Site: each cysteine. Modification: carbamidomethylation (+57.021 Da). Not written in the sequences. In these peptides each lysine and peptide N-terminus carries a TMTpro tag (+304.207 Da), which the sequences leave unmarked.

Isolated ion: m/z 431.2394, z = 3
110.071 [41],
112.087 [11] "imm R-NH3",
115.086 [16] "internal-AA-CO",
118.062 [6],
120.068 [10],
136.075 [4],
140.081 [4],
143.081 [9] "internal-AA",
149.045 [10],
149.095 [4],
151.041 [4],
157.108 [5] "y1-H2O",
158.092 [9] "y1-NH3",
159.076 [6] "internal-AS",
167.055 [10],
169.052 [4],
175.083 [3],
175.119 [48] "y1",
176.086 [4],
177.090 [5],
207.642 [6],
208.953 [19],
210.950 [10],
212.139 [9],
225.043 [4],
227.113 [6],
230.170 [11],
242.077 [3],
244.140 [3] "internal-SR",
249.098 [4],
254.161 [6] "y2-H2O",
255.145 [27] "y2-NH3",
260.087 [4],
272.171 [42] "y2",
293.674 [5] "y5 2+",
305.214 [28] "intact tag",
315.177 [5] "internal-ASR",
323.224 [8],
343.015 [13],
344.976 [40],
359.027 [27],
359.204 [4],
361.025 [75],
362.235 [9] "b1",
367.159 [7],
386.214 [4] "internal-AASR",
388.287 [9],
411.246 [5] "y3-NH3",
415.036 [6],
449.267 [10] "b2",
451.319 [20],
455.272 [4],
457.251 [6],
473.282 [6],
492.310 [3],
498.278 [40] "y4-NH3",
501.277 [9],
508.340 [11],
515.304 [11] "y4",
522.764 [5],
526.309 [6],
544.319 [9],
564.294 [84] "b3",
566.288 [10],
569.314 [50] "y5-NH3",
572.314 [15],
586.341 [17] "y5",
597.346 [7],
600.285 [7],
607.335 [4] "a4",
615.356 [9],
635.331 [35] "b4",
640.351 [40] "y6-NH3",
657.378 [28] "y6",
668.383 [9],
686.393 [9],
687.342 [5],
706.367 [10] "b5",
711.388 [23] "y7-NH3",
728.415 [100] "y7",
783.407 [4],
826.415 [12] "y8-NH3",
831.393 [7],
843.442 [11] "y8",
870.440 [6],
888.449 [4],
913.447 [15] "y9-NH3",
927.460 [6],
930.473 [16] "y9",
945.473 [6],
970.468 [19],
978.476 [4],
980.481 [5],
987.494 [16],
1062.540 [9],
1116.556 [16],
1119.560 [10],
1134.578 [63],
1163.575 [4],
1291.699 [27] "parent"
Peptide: GSDAAASRPR
Assignment confidence: confident, 99%
Modified residues: only the fixed ones
Theoretical neutral mass: 1290.6965 Da
Mass error: -0.1 ppm
Intensity explained: 52%
Bond coverage: 8 of 9
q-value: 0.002
From protein: Large ribosomal subunit protein eL6 (Rpl6, P47911)
Peptide ends: one end was not made by the enzyme

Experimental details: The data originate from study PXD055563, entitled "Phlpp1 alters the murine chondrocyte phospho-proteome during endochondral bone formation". The sample was prepared from Mus musculus. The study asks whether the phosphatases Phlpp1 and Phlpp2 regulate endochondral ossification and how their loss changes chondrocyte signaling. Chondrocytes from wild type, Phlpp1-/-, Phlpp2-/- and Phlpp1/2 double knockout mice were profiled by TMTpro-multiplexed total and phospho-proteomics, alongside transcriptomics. Cell lysis in SDS/TEAB, S-trap trypsin digestion, TMTpro labelling, basic pH fractionation into 12 concatenated fractions; part analysed as total proteome, rest Fe-NTA phosphopeptide enriched; nanoLC C18 120 min gradient, Orbitrap Eclipse DDA. Sample conditions: material: chondrocytes; extract: total protein (unenriched); fraction: 03. enzyme=trypsin.